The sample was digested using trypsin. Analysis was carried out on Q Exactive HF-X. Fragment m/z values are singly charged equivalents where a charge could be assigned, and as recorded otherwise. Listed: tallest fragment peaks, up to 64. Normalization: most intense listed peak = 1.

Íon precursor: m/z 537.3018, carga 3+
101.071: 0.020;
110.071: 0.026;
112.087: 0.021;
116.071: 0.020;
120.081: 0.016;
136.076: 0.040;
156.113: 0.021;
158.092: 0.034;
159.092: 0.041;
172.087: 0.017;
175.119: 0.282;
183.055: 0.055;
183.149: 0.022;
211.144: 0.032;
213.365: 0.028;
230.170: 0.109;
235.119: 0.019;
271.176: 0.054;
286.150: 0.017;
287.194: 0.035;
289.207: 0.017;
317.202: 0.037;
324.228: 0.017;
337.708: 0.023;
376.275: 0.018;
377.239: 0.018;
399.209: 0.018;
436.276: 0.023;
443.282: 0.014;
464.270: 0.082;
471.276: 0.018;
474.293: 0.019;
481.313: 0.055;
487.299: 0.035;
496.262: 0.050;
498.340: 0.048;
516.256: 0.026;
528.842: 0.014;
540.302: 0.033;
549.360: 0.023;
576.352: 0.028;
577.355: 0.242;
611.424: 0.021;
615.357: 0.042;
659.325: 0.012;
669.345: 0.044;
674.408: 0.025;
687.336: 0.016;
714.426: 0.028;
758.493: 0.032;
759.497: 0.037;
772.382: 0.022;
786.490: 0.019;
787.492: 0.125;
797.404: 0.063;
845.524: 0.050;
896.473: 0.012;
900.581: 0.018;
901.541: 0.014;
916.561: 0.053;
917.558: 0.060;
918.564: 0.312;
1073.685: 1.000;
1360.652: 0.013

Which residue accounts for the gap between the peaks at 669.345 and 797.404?
The spacing of 128.059 matches glutamine (Q), whose residue mass is 128.059.

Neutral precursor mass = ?
(m/z − 1.00728) × 3 = 1608.884 Da.

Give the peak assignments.
175.119 (y1), 487.299 (y4), 615.357 (y5), 714.426 (y6), 471.276 (y8(2+)), 377.239 (b1), 540.302 (b2), 669.345 (b3), 797.404 (b4), 896.473 (b5), 158.092 (y1-NH3), 286.150 (y2-NH3), 101.071 (imm Q), 112.087 (imm R-NH3), 120.081 (imm F), 136.076 (imm Y), 230.170 (cleaved tag)

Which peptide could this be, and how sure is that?
#1 (tmt)-FYEQVVQAIQR [99%]

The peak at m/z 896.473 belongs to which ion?
m/z 896.473 represents b5, namely the first 5 residues (FYEQV), charge 1+.

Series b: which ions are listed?
b1, b2, b3, b4 and b5.

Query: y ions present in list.
y1, y4, y5, y6 and y8.